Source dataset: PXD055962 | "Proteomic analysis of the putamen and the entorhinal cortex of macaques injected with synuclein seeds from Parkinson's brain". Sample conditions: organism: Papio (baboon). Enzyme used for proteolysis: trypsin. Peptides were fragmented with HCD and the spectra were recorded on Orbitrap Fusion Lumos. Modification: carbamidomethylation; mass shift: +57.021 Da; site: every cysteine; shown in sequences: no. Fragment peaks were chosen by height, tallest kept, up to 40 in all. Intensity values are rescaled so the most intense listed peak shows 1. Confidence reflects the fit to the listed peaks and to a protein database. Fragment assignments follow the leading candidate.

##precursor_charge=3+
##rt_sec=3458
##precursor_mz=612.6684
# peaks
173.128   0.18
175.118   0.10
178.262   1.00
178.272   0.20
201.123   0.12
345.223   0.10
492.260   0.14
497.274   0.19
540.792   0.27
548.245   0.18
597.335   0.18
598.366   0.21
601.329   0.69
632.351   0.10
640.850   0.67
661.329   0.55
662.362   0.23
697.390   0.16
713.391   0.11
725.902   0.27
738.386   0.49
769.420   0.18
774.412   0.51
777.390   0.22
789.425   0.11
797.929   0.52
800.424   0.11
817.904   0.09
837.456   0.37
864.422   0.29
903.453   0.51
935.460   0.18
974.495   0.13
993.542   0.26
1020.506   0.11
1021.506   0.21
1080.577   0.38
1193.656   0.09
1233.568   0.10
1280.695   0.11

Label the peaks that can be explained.
175.12 (y1), 601.33 (y5), 738.39 (y6), 837.46 (y7), 993.54 (y9), 497.27 (y9(2+)), 1080.58 (y10), 540.79 (y10(2+)), 1193.66 (y11), 597.34 (y11(2+)), 1280.70 (y12), 640.85 (y12(2+)), 697.39 (y13(2+)), 725.90 (y14(2+)), 769.42 (y15(2+)), 797.93 (y16(2+)), 173.13 (internal-LS-CO), 201.12 (internal-LS)

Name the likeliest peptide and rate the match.
AGLGSGLSLSGVVHPELSR
ID confidence: 99%
Other contenders: n/a

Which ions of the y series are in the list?
y1, y5, y6, y7, y9, y10, y11, y12, y13, y14, y15 and y16.

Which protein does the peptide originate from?
Very long-chain specific acyl-CoA dehydrogenase, mitochondrial (ACADVL, A0A096P2M9, Papio anubis), residues 513 to 531.